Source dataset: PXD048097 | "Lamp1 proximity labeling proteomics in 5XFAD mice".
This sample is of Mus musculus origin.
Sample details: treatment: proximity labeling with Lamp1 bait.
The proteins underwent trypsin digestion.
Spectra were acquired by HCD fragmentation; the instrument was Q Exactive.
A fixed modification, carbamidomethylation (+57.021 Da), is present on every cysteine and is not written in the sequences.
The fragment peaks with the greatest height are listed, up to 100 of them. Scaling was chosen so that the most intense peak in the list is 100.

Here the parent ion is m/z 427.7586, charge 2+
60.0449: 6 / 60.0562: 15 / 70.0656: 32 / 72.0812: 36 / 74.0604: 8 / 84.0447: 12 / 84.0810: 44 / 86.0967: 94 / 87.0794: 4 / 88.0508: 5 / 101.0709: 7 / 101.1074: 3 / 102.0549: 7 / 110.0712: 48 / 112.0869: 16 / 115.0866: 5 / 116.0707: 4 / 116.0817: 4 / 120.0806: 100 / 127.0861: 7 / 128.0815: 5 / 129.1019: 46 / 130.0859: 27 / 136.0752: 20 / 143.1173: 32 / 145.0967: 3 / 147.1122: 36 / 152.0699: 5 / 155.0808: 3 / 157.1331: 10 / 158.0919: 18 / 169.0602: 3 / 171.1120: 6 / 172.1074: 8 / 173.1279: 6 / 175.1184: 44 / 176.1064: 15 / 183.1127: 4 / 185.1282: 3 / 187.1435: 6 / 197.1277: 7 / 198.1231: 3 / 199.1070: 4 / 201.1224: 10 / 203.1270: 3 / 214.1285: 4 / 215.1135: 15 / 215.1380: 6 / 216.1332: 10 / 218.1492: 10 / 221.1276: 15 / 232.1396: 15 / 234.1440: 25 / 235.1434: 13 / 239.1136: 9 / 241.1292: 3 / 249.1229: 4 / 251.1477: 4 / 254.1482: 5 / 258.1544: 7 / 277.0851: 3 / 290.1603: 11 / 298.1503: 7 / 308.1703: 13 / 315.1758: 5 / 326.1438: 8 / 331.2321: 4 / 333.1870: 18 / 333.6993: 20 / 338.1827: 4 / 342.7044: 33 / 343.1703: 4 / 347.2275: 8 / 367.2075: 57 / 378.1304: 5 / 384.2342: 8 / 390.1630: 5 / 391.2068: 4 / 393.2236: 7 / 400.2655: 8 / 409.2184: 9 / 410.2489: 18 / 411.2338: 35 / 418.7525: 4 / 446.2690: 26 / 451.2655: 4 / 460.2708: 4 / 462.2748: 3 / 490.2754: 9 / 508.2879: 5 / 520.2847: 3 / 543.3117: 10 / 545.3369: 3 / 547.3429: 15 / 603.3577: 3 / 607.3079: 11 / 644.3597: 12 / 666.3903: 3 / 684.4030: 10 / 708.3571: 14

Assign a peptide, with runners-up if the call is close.
GLHTVLSK
ID confidence: near certain, 99%

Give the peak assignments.
86.0967 [L/I immonium] | 110.0712 [H immonium] | 129.1019 [y1-18] | 84.0810 [K-17 immonium] | 72.0812 [V immonium] | 147.1122 [y1] | 342.7044 [y6^2] | 143.1173 [a2] | 130.0859 [y1-17] | 234.1440 [y2] | 333.6993 [y6-18^2] | 547.3429 [y5] | 308.1703 [b3] | 290.1603 [b3-18] | 216.1332 [y2-18] | 684.4030 [y6] | 490.2754 [b5-18] | 409.2184 [b4] | 347.2275 [y3] | 74.0604 [T immonium] | 215.1380 [y4-17^2] | 60.0449 [S immonium] | 171.1120 [b2] | 508.2879 [b5] | 418.7525 [p-18^2] | 338.1827 [int HTV] | 451.2655 [int LHTV] | 391.2068 [b4-18] | 101.1074 [K immonium] | 666.3903 [y6-18] | 603.3577 [b6-18]